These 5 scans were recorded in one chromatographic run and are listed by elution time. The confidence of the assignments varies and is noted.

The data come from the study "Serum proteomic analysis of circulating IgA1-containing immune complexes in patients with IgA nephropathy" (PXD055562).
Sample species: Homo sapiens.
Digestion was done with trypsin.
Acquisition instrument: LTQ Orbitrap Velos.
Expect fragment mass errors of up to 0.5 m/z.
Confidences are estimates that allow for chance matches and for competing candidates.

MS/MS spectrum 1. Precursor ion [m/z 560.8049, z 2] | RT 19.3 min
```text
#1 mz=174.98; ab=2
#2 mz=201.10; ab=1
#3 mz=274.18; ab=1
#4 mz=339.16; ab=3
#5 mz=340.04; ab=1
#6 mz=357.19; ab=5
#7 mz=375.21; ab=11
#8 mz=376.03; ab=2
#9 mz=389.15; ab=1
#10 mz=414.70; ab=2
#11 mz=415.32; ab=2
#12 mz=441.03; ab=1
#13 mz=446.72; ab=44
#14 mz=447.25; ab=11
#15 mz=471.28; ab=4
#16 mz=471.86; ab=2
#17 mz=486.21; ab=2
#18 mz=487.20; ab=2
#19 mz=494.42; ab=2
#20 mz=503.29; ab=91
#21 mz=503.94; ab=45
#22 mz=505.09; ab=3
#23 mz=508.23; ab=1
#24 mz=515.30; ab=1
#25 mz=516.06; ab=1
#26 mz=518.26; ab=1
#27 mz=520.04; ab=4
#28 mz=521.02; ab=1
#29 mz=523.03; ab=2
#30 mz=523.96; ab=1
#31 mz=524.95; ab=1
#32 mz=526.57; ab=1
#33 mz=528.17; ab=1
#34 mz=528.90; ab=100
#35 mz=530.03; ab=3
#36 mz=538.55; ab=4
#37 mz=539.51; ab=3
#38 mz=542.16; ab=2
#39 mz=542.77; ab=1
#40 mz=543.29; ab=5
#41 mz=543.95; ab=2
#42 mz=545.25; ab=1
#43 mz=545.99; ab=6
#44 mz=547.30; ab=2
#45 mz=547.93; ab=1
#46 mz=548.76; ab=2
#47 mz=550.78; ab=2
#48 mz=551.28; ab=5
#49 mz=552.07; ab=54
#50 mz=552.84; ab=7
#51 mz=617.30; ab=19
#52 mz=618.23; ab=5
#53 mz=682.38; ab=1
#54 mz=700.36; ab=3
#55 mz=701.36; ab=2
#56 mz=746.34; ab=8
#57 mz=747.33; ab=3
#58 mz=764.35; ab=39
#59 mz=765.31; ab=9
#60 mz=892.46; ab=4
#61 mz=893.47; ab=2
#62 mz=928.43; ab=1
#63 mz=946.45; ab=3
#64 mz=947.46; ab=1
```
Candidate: DLKM(ox)LETVR
Chance of being right: 99%
Runners-up: -
PTMs: oxidation on M4
Molecular formula: C47H85N13O16S
Stretches of unproven order: M4-E6, T7-V8
Peaks accounted for: 339.16 [b3-H2O] | 375.21 [y3] | 376.03 [y3 iso1] | 446.72 [y7++] | 503.29 [y8++] | 552.07 [parent-H2O++] | 617.30 [y5 or b5] | 746.34 [b6] | 764.35 [y6] | 765.31 [y6 iso1] | 892.46 [y7] | 893.47 [y7 iso1] | 946.45 [b8] | 947.46 [b8 iso1]

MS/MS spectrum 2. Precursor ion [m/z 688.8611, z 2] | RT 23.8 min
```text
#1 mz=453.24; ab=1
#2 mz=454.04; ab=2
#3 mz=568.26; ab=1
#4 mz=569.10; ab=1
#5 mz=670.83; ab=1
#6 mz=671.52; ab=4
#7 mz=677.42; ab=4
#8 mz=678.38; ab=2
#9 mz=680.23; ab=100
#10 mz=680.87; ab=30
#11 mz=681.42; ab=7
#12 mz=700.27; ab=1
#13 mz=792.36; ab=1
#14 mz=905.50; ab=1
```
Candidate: QIDDIDVRFQK
Chance of being right: 90%
Runners-up: -
PTMs: none
Molecular formula: C60H97N17O20
Stretches of unproven order: Q1-D6, V7-K11
Peaks accounted for: 677.42 [y5] | 678.38 [y5 iso1] | 680.23 [parent-H2O++] | 700.27 [b6]

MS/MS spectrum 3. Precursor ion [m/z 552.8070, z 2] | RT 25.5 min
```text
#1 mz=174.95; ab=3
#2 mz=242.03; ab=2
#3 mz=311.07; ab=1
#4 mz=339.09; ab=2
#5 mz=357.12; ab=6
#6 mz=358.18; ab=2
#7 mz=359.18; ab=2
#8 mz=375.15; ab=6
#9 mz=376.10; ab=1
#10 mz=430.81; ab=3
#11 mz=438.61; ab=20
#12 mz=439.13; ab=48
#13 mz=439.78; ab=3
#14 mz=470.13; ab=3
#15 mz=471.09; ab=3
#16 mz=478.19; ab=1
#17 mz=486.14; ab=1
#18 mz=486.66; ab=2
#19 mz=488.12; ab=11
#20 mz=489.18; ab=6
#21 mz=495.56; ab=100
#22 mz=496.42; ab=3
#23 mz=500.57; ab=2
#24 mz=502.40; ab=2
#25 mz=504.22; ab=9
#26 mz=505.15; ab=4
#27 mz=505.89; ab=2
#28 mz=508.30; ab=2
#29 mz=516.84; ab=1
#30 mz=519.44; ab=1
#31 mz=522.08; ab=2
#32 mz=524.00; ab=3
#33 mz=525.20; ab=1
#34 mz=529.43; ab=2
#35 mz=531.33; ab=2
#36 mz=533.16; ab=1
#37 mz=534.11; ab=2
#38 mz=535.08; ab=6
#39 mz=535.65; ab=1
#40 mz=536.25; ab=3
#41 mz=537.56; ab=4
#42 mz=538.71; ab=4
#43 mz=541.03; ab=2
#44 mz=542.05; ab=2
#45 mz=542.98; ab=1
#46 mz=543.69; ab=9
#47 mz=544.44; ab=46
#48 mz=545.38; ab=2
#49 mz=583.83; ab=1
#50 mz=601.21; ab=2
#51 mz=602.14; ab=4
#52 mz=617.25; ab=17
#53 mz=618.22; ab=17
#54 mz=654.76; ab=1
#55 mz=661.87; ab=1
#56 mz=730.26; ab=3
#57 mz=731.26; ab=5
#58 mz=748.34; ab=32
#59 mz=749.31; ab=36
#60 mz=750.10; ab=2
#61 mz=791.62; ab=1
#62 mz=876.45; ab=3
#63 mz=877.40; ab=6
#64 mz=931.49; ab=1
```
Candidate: DLKMLETVR
Chance of being right: 99%
Runners-up: -
PTMs: none
Molecular formula: C47H85N13O15S
Stretches of unproven order: T7-V8
Peaks accounted for: 174.95 [y1] | 339.09 [b3-H2O] | 375.15 [y3] | 376.10 [y3 iso1] | 439.13 [y7++] | 470.13 [b4-H2O] | 488.12 [b4] | 495.56 [y8++] | 504.22 [y4] | 543.69 [parent-H2O++] | 601.21 [b5] | 617.25 [y5] | 730.26 [b6] | 731.26 [y6-NH3] | 748.34 [y6] | 876.45 [y7]

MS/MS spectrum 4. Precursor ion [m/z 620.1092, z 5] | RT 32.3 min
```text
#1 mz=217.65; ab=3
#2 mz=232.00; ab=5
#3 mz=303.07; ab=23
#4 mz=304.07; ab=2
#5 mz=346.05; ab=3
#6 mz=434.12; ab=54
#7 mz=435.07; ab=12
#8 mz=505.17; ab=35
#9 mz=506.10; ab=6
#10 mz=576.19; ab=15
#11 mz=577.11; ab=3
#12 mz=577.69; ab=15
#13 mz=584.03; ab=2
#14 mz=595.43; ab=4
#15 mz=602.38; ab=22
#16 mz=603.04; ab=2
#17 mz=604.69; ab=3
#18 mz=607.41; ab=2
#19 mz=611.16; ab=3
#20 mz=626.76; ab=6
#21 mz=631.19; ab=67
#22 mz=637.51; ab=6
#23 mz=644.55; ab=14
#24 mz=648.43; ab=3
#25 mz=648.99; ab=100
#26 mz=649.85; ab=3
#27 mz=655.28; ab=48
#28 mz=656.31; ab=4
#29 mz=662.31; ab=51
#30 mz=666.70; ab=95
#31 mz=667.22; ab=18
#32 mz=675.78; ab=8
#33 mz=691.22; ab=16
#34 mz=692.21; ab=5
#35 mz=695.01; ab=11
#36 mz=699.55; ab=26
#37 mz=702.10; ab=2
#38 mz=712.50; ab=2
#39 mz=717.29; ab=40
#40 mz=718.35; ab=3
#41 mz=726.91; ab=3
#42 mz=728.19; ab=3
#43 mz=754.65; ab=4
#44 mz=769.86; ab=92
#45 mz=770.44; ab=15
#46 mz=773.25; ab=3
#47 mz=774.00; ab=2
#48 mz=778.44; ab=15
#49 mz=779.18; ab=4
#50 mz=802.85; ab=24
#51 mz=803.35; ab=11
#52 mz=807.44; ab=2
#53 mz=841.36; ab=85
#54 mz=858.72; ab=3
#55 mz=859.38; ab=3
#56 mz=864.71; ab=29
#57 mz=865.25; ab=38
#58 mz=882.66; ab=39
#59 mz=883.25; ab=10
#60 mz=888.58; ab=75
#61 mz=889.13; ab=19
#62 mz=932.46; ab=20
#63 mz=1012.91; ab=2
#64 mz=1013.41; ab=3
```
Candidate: TSAGTRQPQFISRDWHGVPGQVDAAMAGR
Chance of being right: 90%
Runners-up: -
PTMs: none
Molecular formula: C132H206N44O41S
Stretches of unproven order: T1-V18, P19-Q21, A27-R29
Peaks accounted for: 217.65 [y4++] | 303.07 [y3] | 434.12 [y4] | 435.07 [y4 iso1] | 505.17 [y5] | 506.10 [y5 iso1] | 576.19 [y6] | 577.11 [y6 iso1] | 691.22 [y7] | 692.21 [y7 iso1] | 769.86 [b21+++] | 802.85 [b22+++] | 841.36 [b23+++] | 864.71 [b24+++] | 888.58 [b25+++] | 932.46 [b26+++] | 1012.91 [b18++]

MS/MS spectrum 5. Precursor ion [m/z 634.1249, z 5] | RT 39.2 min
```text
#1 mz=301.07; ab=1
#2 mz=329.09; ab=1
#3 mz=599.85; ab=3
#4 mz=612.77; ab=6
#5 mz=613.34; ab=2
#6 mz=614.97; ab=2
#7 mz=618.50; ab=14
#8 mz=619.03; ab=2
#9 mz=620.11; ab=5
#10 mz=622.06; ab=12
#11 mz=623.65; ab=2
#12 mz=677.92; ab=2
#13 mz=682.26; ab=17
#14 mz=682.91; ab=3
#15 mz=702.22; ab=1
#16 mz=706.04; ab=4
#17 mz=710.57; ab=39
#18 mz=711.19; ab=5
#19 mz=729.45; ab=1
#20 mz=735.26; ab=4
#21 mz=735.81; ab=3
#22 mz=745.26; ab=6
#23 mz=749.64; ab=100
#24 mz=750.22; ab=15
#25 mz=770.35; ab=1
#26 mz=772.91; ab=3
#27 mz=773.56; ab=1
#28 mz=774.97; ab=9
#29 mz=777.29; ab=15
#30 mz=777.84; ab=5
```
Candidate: ATGVLYDYVNKYHWEHTGLTLREVSSK
Chance of being right: 60%
Runners-up: -
Peaks accounted for: 612.77 [b11++] | 750.22 [b19+++]